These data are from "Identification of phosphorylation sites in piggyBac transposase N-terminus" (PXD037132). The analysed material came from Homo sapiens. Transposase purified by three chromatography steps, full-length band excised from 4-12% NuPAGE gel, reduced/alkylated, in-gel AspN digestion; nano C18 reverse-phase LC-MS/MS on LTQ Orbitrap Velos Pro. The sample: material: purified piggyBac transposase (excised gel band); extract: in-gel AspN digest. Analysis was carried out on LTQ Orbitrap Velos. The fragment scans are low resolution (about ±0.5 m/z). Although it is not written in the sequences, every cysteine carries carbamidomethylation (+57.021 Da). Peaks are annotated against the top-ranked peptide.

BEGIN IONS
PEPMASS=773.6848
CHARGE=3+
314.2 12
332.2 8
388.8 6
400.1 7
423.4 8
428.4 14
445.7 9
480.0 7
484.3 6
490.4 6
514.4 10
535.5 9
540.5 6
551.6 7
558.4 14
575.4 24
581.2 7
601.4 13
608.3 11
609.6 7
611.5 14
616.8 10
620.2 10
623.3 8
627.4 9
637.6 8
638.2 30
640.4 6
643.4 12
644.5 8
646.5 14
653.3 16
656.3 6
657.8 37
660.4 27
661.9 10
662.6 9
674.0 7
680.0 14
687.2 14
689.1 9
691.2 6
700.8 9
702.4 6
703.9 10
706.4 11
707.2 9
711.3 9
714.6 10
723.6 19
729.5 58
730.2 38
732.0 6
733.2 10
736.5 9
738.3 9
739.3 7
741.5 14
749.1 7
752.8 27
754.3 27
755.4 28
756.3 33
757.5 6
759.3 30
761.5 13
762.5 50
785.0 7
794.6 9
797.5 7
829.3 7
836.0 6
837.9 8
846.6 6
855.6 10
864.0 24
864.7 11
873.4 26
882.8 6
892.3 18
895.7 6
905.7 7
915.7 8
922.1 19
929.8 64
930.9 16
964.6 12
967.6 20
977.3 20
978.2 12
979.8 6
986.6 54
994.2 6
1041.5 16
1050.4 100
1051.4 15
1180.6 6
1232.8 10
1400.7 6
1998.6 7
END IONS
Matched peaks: none
Proposed sequence: unidentified
Precursor neutral mass: 2318.033 Da